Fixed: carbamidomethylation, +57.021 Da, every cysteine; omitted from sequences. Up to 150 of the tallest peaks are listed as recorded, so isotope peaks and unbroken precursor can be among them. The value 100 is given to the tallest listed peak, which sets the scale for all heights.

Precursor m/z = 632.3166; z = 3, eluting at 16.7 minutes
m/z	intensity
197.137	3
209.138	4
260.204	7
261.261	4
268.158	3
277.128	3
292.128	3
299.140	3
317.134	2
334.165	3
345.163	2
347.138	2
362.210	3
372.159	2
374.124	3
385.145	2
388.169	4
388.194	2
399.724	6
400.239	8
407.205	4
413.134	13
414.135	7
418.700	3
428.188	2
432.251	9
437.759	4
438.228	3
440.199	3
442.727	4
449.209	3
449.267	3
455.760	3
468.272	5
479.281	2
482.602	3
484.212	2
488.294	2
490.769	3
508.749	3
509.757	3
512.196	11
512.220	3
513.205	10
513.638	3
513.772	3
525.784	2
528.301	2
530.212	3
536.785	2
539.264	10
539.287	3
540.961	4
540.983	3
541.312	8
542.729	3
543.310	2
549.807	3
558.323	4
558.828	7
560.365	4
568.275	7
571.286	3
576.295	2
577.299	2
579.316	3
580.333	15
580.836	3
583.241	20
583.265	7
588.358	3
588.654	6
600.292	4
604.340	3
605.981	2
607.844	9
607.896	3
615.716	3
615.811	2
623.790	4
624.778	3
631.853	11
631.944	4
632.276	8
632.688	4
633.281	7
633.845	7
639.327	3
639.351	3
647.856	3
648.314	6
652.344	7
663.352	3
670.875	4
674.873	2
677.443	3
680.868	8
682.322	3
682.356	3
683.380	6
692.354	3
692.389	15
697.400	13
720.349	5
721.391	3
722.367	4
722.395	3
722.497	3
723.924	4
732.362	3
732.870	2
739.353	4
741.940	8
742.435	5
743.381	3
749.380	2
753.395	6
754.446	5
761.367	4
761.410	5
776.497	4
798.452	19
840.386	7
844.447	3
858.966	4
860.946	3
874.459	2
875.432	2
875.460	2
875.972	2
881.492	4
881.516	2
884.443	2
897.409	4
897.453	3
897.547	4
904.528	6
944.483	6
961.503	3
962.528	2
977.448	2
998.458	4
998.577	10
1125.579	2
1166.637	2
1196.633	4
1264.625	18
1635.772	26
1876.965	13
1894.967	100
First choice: CDHVAVGTGTVTHKGDIK, good, 90%
PTMs: only the fixed ones | Error: -4.6 ppm | Bond coverage: 10 of 17 | Taxon: Arabidopsis thaliana | Residues the ladder does not order: C1-H3, V6-T8, H13-K14, G15-D16, I17-K18
Assignments: 399.724 -> y7^2, 413.134 -> b3, 414.135 -> b3 13C, 432.251 -> y4, 440.199 -> b9-H2O^2, 449.209 -> b9^2, 449.267 -> y8^2, 512.196 -> b4, 528.301 -> y10^2, 543.310 -> y5-NH3, 583.241 -> b5, 647.856 -> y13-H2O^2, 683.380 -> y14-H2O^2, 692.389 -> y14^2, 697.400 -> y6, 732.362 -> b14^2, 732.870 -> b14^2 13C, 798.452 -> y7, 840.386 -> b8, 858.966 -> y17-H2O^2, 897.409 -> b9, 998.458 -> b10, 998.577 -> y9, 1196.633 -> y12-NH3, 1635.772 -> b16, 1894.967 -> parent

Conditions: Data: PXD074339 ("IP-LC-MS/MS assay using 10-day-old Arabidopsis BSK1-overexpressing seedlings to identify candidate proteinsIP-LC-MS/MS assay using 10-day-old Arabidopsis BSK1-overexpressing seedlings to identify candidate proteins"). The sample comes from Arabidopsis thaliana. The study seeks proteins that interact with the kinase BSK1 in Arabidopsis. Sample conditions: material: seedlings; time: 10 days; extract: anti-GFP immunoprecipitation. Peptides were produced with trypsin as the protease. Measured on timsTOF Pro (CID).